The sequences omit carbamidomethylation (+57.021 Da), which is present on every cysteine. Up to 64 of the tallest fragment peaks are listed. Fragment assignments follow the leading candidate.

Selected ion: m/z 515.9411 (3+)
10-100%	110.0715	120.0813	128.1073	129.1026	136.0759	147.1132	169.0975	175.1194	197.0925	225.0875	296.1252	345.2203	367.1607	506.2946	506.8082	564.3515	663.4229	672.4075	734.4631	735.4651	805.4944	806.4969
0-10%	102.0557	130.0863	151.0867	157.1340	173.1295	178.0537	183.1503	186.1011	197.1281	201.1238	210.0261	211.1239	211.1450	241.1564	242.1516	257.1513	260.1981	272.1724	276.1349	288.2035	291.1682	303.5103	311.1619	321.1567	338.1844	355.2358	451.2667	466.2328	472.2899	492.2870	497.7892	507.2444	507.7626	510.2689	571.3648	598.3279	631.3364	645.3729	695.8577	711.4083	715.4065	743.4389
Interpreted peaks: 147.11 [y1 +K] | 291.17 [y3 +SG] | 598.33 [y6 +AHV] | 711.41 [y7 +L] | 631.34 [y12++] | 695.86 [y13++ +E] | 510.27 [b9++] | 129.10 [y1-H2O] | 130.09 [y1-NH3] | 806.50 [y8-H2O] | 466.23 [b8-NH3++] | 128.11 [a1] | 257.15 [a2] | 102.06 [imm E] | 110.07 [imm H]
Rank 1: [Acetyl]-LENGHEILAHVSGK, fairly high
Precursor mass error: +4.4 ppm | Share of listed intensity explained: 23% | Measured neutral mass: 1544.801 Da | Residues whose order the peaks leave open: N3-I7, H10-V11, S12-G13

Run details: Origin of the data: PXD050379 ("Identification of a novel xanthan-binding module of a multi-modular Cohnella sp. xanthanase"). Derived from Cohnella sp. Sample details: strain: 56 VKM B-36720; genome: JAZDQE000000000; material: culture supernatant (secretome); extract: in-gel tryptic digest. Cleavage enzyme: trypsin. Fragmentation: HCD; instrument: Q Exactive HF.